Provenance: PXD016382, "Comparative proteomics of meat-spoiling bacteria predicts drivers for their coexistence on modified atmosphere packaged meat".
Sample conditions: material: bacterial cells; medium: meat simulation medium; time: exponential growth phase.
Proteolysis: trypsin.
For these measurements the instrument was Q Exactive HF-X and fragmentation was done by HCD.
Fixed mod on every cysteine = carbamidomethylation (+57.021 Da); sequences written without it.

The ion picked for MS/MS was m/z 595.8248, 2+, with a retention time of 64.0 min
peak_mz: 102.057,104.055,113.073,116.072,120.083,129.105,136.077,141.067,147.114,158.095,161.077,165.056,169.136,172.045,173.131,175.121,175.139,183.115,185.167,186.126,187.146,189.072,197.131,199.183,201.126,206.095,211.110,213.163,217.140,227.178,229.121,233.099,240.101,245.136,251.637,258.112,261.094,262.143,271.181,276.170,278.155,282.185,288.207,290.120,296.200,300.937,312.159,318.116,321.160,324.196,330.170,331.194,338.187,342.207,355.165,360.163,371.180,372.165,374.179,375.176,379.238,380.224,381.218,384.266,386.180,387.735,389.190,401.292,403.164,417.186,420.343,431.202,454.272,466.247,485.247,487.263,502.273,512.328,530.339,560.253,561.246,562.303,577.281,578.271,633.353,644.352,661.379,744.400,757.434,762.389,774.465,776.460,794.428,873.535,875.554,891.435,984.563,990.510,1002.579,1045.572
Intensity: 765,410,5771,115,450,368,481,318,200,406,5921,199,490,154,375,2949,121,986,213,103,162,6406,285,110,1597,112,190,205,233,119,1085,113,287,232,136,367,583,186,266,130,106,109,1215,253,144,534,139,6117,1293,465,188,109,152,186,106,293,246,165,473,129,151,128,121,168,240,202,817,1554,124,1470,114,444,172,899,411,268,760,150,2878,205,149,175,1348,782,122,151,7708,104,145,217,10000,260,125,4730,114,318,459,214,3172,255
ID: GMEVLMELIR
Confidence: 0.99
Runners-up: n/a
Modifications: none
Formula: C51H91N13O15S2
Calculated mass: 1189.6199 Da
Mass error: +12.7 ppm
Bonds covered: 8 of 9
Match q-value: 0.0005
Protein match: Valine--tRNA ligase (valS, A0AAW8RCY7)
Residues: 725-734
Fragment annotation:
* 102.057 = E immonium
* 104.055 = M immonium
* 158.095 = y1-NH3
* 161.077 = a2
* 175.121 = y1
* 185.167 = internal VL-CO
* 189.072 = b2
* 199.183 = internal LI-CO
* 201.126 = internal EV-CO
* 211.110 = internal EV-H2O
* 213.163 = internal VL
* 217.140 = internal LM-CO
* 227.178 = internal LI
* 229.121 = internal EV
* 233.099 = internal ME-CO
* 245.136 = internal LM
* 261.094 = internal ME
* 271.181 = y2-NH3
* 288.207 = y2
* 290.120 = a3
* 318.116 = b3
* 324.196 = internal EVL-H2O
* 331.194 = y5++
* 342.207 = internal EVL
* 360.163 = internal MEV
* 374.179 = internal LME
* 384.266 = y3-NH3
* 387.735 = y6++
* 389.190 = a4
* 401.292 = y3
* 417.186 = b4
* 487.263 = internal LMEL
* 512.328 = y4-H2O
* 530.339 = y4
* 644.352 = y5-NH3
* 661.379 = y5
* 757.434 = y6-NH3
* 774.465 = y6
* 873.535 = y7
* 984.563 = y8-H2O
* 1002.579 = y8